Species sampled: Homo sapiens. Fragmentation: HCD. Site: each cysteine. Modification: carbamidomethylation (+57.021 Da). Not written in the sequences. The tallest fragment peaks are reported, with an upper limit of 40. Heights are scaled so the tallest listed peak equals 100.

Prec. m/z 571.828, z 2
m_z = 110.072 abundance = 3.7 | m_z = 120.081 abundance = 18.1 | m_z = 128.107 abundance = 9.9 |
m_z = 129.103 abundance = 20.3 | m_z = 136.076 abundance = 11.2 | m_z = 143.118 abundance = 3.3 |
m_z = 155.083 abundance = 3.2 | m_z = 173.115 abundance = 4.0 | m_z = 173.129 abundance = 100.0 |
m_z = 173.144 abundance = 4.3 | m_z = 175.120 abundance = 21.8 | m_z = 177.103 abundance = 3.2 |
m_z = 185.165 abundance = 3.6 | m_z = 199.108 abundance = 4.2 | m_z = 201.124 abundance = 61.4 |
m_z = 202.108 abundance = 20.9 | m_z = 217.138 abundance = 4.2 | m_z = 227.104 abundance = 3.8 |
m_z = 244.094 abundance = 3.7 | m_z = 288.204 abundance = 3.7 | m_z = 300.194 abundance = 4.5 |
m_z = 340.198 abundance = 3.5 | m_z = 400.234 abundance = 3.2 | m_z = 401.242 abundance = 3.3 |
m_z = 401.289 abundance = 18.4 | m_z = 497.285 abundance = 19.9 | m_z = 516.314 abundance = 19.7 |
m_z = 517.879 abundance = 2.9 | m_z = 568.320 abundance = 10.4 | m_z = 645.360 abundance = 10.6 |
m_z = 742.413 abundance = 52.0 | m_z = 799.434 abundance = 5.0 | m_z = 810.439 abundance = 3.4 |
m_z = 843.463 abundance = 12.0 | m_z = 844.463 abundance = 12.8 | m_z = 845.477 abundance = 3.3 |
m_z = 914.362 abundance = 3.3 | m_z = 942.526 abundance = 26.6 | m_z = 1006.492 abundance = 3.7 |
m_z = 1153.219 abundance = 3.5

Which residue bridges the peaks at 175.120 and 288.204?
The observed gap, 113.084, agrees with the residue mass of leucine or isoleucine (L/I), 113.084.

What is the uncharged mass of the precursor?
(m/z − 1.00728) × 2 = 1141.641 Da.

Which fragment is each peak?
y1 +R at 175.120, y2 +L at 288.204, y3 +I at 401.289, y4 +D at 516.314, y5 +E at 645.360, y6 +P at 742.413, y7 +T at 843.463, y8 +V at 942.526, b2 +SI at 201.124, b3 +V at 300.194, b4 +T at 401.242, a2 at 173.129, int TP at 199.108, int PE at 227.104, y7 isotope at 844.463

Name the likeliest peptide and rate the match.
SIVTPEDILR
Certainty: 0.99

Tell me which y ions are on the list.
y1, y2, y3, y4, y5, y6, y7 and y8.

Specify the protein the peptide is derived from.
Ubiquitin carboxyl-terminal hydrolase 14 (USP14, P54578), residues 456 to 465.